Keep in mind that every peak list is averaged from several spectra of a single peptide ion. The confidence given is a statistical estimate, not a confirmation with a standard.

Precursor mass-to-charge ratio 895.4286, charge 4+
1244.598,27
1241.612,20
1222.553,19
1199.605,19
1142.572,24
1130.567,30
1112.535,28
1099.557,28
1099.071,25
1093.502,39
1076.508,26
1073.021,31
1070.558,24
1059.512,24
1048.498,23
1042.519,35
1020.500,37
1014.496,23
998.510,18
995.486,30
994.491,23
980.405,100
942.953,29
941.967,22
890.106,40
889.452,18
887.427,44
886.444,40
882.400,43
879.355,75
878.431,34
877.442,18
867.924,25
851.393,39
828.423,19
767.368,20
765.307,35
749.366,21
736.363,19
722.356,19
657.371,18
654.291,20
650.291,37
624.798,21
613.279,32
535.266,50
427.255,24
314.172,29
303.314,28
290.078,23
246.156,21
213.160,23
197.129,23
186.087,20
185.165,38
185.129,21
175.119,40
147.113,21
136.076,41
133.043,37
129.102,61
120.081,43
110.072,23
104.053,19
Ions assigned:
| m/z | ion |
|---|---|
| 175.119 | y1 +R |
| 246.156 | y2 +A |
| 535.266 | y5 +GTM |
| 650.291 | y6 +D |
| 765.307 | y7 +D |
| 879.355 | y8 +N |
| 980.405 | y9 +T |
| 1093.502 | y10 +L |
| 1222.553 | y11 +E |
| 1076.508 | y20^2 |
| 654.291 | b7 |
| 767.368 | b8 +I |
| 882.400 | b9 +D |
| 995.486 | b10 +L |
| 1042.519 | b21^2 |
| 1099.071 | b22^2 +L |
| 749.366 | b8-H2O |
| 613.279 | b12-H2O^2 |
| 104.053 | imm. M |
| 110.072 | imm. H |
| 120.081 | imm. F |
| 133.043 | imm. C(cam) |
| 1099.557 | b22^2 iso1 |
Proposed sequence: GGHTEATIDLM(+15.99)TLAGFKPAGVLC(+57.02)ELTNDDGTMAR [fairly confident]
Formula: C150H244N42O53S3
Calculated mass: 3577.6851 Da
Matched intensity: 42%
Backbone bonds with an ion: 16 of 33
Protein's organism: Escherichia coli
Order not shown by the fragments: G1-T7, M11-A14, G15-V21, G30-M32

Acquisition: The sample originates from Escherichia coli. MS2 fragmentation method: HCD.